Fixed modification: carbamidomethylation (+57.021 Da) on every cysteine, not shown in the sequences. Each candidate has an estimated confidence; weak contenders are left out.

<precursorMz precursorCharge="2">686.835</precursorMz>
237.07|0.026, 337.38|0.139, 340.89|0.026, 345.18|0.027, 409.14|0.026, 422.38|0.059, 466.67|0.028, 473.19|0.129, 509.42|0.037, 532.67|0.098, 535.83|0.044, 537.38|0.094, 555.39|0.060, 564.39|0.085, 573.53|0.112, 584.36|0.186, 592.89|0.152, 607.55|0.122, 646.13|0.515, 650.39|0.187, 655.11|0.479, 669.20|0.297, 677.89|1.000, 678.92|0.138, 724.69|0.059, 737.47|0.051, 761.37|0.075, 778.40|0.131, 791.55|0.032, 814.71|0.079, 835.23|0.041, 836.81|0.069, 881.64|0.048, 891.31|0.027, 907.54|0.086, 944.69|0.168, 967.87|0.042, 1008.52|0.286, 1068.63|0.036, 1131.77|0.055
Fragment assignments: {"y(3) +M[Oxidation]SR": 409.14, "y(4) +Q": 537.38, "y(5) +L": 650.39, "y(6) +Q": 778.40, "y(7) +E": 907.54, "y(8) +T": 1008.52, "y(9)++ +H": 573.53, "y(6)-NH3": 761.37, "y(9)-H2O++": 564.39, "y(10)-H2O++": 592.89, "a(4)": 337.38, "p-H2O++": 677.89}
Top hit: VAGHTEQLQM[Oxidation]SR - secure
Elemental formula: C55H93N19O20S
Calculated monoisotopic mass: 1371.6565 Da
Cleavages seen: 7 of 11
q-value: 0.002
Protein match: Keratin, type I cytoskeletal 19 (KRT19, P08727)
Location: 282-293

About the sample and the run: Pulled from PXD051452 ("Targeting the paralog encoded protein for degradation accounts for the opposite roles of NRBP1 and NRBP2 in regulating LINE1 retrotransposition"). The sample comes from Homo sapiens. Sample details: strain: MCF-7; material: cells; extract: immunoprecipitate, in-gel trypsin digest. Peptides were generated by digestion with trypsin. Low-resolution MS/MS; allow 0.5 m/z on fragment masses.